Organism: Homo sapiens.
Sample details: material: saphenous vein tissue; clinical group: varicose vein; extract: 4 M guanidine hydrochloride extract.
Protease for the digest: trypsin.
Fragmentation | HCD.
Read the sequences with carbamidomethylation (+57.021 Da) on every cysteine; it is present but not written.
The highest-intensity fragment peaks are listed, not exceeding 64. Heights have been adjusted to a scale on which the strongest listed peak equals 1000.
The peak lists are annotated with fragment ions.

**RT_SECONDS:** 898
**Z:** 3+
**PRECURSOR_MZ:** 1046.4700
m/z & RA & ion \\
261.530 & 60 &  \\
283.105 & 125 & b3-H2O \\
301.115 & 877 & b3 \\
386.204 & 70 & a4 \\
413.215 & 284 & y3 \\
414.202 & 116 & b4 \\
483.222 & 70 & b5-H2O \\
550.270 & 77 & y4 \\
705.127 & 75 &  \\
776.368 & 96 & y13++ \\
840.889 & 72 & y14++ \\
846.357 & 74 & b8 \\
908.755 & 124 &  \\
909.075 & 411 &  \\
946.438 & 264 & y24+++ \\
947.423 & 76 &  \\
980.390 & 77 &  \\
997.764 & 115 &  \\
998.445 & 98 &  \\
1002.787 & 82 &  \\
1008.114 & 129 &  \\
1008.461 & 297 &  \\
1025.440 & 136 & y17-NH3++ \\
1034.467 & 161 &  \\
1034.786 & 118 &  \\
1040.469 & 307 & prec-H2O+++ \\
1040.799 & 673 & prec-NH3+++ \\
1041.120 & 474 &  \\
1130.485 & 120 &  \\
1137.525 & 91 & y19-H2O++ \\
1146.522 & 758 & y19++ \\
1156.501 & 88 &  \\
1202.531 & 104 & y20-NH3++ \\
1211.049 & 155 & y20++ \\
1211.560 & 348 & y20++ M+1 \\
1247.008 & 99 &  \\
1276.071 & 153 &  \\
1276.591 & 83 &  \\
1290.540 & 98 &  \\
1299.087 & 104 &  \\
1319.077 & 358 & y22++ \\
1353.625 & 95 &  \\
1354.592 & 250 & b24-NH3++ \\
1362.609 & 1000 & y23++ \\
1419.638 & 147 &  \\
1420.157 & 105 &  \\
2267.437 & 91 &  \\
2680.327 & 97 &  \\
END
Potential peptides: {"N[Deamidated]GQISSEEPKQEEEREQGSDEISHHEK": "85%", "NGQ[Deamidated]ISSEEPKQEEEREQGSDEISHHEK": "5%"}
The doubt is over which residue is modified.
Elemental formula: C126H197N39O55
Calculated monoisotopic mass: 3136.3817 Da
Protein: Caldesmon (CALD1, Q05682)
Taxon: Homo sapiens